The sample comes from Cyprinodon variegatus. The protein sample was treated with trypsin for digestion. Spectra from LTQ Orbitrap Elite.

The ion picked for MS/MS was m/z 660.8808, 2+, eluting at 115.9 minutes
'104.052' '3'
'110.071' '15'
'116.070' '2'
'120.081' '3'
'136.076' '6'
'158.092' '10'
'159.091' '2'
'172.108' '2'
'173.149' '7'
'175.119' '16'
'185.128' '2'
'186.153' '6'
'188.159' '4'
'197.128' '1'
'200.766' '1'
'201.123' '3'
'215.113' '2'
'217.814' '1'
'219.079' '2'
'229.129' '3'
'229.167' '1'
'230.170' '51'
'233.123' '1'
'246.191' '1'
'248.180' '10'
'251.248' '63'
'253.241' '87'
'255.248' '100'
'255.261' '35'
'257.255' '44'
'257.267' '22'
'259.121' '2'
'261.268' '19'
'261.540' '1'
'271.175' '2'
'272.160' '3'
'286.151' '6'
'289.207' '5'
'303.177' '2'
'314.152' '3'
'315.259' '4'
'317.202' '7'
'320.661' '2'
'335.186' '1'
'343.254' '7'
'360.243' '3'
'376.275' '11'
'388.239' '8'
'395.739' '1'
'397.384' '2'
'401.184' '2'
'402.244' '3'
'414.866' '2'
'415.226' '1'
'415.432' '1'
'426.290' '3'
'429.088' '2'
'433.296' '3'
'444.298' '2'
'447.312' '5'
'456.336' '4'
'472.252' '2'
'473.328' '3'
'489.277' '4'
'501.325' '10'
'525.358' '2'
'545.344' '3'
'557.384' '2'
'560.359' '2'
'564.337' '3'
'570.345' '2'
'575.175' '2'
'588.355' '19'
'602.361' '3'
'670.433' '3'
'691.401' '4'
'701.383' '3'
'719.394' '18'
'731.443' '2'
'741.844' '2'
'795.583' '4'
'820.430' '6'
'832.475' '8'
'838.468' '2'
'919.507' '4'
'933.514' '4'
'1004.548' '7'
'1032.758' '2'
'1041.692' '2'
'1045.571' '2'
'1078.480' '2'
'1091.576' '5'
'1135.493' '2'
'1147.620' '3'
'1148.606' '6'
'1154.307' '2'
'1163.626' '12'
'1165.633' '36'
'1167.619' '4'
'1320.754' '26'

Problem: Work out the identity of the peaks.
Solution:
175.119 → y1
303.177 → y3
402.244 → y4
489.277 → y5
602.361 → y6
820.430 → y8
933.514 → y9
1004.548 → y10
317.202 → b1
388.239 → b2
501.325 → b3
588.355 → b4
719.394 → b5
832.475 → b6
919.507 → b7
158.092 → y1-NH3
229.129 → y2-NH3
286.151 → y3-NH3
472.252 → y5-NH3
570.345 → b4-H2O
701.383 → b5-H2O
289.207 → a1
360.243 → a2
473.328 → a3
560.359 → a4
691.401 → a5
1320.754 → p
104.052 → Imm-M
230.170 → whole tag

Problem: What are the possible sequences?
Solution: [TMT6plex]-SALSMLSVGAR (0.99)